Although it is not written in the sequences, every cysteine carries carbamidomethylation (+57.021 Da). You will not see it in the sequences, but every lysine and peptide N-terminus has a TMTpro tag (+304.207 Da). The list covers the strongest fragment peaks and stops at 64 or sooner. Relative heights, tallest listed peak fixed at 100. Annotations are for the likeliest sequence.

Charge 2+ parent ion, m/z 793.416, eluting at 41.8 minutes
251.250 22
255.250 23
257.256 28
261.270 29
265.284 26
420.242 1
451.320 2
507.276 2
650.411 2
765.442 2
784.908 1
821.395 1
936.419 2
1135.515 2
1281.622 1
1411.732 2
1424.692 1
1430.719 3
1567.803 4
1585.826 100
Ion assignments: 451.320 is y1+ +K | 650.411 is y3+ +QA | 765.442 is y4+ +D | 420.242 is b1+ +D | 507.276 is b2+ +S | 821.395 is b5+ +AQD | 936.419 is b6+ +D | 1135.515 is b8+ +QA | 784.908 is p-NH3++ | 1585.826 is p+
Best hit: DSAQDDQAK
Probability: 0.90
PTMs: only the fixed ones; Molecular formula: C53[13C]14H110N14[15N]4O25; Theoretical neutral mass: 1584.8241 Da; Bond coverage: 5 of 8; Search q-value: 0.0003; Observed mass: 1584.817 Da

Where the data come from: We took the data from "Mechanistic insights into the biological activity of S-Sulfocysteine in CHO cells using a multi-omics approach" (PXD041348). The sample under study is from Cricetulus griseus. The sample: run type: fraction series; strain: CHO-K1 GS; material: cells; extract: tryptic peptides, high pH reversed-phase fraction; fraction: fraction 1. The protease used was trypsin. Analysis was carried out on timsTOF Pro.